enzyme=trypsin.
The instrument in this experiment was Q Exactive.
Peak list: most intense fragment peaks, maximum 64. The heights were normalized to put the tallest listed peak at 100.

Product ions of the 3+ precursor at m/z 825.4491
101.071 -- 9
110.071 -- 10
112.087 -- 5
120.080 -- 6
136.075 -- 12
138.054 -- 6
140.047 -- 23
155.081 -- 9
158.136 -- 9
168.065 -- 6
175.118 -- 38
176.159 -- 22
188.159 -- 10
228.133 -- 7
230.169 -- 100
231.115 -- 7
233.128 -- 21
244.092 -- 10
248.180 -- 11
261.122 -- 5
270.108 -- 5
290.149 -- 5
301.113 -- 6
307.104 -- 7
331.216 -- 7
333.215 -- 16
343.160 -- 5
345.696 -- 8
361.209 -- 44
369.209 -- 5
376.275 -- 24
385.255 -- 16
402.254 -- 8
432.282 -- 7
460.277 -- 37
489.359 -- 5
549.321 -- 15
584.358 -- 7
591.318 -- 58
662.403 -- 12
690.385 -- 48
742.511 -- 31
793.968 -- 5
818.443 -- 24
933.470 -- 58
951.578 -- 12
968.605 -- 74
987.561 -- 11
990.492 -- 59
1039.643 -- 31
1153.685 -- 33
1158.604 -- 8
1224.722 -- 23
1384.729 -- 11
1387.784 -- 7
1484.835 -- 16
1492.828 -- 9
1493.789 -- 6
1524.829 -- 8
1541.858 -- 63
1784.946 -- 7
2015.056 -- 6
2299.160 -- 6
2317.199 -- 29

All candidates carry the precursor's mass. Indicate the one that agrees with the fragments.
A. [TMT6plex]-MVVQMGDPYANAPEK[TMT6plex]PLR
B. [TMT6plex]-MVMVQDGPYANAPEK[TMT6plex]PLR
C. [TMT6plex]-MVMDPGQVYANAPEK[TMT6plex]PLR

Option B: [TMT6plex]-MVMVQDGPYANAPEK[TMT6plex]PLR. Matched ions (b and y): 14 for A, 19 for B and 12 for C.

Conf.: 99%
Assigned peaks: 175.12 = y1 +R, 385.26 = y3 +PL, 742.51 = y4 +K[TMT6plex], 968.61 = y6 +PE, 1039.64 = y7 +A, 1153.69 = y8 +N, 1224.72 = y9 +A, 1387.78 = y10 +Y, 1484.84 = y11 +P, 1541.86 = y12 +G, 1784.95 = y14 +QD, 2015.06 = y16 +MV, 361.21 = b1 +[TMT6plex]-M, 460.28 = b2 +V, 591.32 = b3 +M, 690.39 = b4 +V, 818.44 = b5 +Q, 933.47 = b6 +D, 990.49 = b7 +G, 951.58 = y6-NH3, 1524.83 = y12-NH3, 333.22 = a1, 432.28 = a2, 155.08 = internal GP, 228.13 = internal VQ, 231.12 = internal VM, 233.13 = internal PY-CO, 244.09 = internal QD, 261.12 = internal PY, 270.11 = internal DGP, 301.11 = internal QDG, 343.16 = internal VQD, 584.36 = internal PEK[TMT6plex], 101.07 = immonium Q, 112.09 = immonium R-NH3, 136.08 = immonium Y, 230.17 = whole tag